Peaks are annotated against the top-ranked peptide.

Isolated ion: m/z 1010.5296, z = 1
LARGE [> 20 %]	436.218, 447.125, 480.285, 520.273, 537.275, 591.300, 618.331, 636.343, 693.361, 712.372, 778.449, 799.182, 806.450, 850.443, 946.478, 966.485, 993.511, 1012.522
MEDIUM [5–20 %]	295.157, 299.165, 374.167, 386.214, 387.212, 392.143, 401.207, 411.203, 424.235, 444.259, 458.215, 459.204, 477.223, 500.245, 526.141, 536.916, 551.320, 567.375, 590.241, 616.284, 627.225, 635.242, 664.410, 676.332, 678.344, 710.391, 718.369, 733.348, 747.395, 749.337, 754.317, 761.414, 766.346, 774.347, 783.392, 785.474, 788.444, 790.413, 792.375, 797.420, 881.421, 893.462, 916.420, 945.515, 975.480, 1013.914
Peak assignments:
ion	m/z
precursor-NH3	993.511
b6-H2O	618.331
b8	806.450
b7	693.361
b6	636.343
b5	537.275
y6	712.372
b4	436.218
a8	778.449
b3	299.165
b8-H2O	788.444
y7	783.392
b7-NH3	676.332
Top candidate: NIAHTVGLW (99%)
Elemental formula: C47H71N13O12 | Precursor mass error: -12.1 ppm | Share of listed intensity explained: 45% | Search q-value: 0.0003 | Protein's organism: Homo sapiens

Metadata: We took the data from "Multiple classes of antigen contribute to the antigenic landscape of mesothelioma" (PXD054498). Source species: Homo sapiens. Conditions of this sample: material: pleural effusion cells; clinical group: epithelioid malignant pleural mesothelioma; extract: HLA class I peptides (W6/32 immunoprecipitation). Peptides analyzed as is, no protease digest. Instrument = Bruker Daltonics timsTOF series.